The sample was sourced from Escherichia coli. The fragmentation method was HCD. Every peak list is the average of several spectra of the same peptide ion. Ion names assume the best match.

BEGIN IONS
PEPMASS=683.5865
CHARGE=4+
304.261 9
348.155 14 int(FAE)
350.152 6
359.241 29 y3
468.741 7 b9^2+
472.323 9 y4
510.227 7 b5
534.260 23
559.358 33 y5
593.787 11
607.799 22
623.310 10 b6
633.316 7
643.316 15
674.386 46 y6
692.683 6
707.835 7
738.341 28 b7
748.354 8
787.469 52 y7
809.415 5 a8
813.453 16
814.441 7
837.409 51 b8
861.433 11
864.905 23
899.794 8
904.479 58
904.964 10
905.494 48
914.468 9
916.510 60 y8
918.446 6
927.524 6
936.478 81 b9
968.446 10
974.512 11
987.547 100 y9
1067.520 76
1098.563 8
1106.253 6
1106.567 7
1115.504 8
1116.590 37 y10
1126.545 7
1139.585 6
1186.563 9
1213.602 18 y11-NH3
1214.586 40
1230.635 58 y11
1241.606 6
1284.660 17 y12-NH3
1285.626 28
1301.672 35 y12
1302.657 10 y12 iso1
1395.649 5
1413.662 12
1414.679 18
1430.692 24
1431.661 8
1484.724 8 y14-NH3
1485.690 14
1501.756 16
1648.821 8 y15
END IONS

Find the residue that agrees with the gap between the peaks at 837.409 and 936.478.
gap=99.069; residue=valine (V); residue mass=99.068

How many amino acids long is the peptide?
Number of residues: 25.

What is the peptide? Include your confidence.
VSDHALDVVM[+15.9949]FAEANEAELDSILAR, probability 0.99

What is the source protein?
Uronate isomerase (uxaC, P0A8G3), residues 236 to 260.

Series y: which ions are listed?
y3, y4, y5, y6, y7, y8, y9, y10, y11, y12 and y15.